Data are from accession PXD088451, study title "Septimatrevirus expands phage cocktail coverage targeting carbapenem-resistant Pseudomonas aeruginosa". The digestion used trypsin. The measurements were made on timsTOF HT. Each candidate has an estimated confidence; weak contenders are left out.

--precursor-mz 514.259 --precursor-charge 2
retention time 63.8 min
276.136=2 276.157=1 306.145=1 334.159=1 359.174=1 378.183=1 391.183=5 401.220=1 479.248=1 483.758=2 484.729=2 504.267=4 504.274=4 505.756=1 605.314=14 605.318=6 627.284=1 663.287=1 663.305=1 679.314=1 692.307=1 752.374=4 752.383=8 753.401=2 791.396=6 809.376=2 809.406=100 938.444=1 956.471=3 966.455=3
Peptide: AFGFTLDEK - 0.99
PTMs: none
Monoisotopic mass: 1026.5022 Da
Measured neutral mass: 1026.503 Da
Order not shown by the fragments: E8-K9
Ion assignments: 276.136 b3; 276.157 y2; 306.145 int(GFT); 391.183 y3; 504.267 y4; 605.314 y5; 752.374 b7; 752.383 y6; 791.396 y7-18; 809.406 y7; 956.471 y8